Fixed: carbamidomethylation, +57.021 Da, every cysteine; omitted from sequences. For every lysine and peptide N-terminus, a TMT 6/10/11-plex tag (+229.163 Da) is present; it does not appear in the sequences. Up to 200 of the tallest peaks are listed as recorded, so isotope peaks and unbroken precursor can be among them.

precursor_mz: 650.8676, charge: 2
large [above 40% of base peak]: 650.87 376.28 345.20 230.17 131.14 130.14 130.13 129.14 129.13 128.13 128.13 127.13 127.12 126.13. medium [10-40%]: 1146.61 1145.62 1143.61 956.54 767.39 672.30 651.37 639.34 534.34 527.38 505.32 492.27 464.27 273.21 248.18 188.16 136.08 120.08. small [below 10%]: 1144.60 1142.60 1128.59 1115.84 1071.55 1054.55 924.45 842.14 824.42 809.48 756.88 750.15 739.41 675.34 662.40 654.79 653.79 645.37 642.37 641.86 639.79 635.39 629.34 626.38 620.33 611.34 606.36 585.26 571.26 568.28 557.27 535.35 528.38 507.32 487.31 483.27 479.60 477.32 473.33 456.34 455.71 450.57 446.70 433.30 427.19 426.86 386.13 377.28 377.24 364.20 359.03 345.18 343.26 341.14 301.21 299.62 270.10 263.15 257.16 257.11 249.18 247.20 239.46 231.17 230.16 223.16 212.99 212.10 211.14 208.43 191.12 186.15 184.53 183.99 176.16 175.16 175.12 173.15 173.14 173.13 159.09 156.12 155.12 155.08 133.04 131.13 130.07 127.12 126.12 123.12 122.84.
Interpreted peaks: 376.28 [y1 +K], 477.32 [y2 +T], 534.34 [y3 +G], 662.40 [y4 +Q], 809.48 [y5 +F], 956.54 [y6 +F], 345.20 [b1 +D], 492.27 [b2 +F], 639.34 [b3 +F], 767.39 [b4 +Q], 824.42 [b5 +G], 645.37 [y4-NH3], 464.27 [a2], 611.34 [a3], 641.86 [p-H2O²⁺], 650.87 [p²⁺], 120.08 [imm F], 230.17 [tag ion], 126.12 [tag reporter], 126.13 [tag reporter], 127.12 [tag reporter], 127.12 [tag reporter], 127.13 [tag reporter], 128.13 [tag reporter], 128.13 [tag reporter], 129.13 [tag reporter], 129.14 [tag reporter], 130.13 [tag reporter], 130.14 [tag reporter], 131.14 [tag reporter], 231.17 [tag ion 13C], 377.28 [y1 13C], 535.35 [y3 13C], 642.37 [p-H2O²⁺ 13C], 651.37 [p²⁺ 13C]
Top hit: DFFQGTK
Confidence in the match: confident
Chemical formula: C55[13C]8H95N11[15N]2O16; Calculated mass: 1299.7229 Da; Intensity explained: 73%; Bonds covered: 6 of 6; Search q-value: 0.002; Neutral mass: 1299.721 Da; Peptide ends: one end was not made by the enzyme; Order not fixed by the main ion series: none

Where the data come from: The biological material was derived from Homo sapiens. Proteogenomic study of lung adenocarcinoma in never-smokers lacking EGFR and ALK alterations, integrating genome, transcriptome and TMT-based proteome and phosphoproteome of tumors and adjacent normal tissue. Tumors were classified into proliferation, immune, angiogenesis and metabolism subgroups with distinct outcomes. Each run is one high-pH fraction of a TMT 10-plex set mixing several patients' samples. Experimental condition: material: lung tissue; clinical group: never-smoker lung adenocarcinoma without EGFR or ALK alteration; extract: tryptic peptides, high-pH reversed-phase fraction, global proteome; fraction: 12. Enzyme used for proteolysis: trypsin. Instrument used: Q Exactive. Fragmentation used: HCD.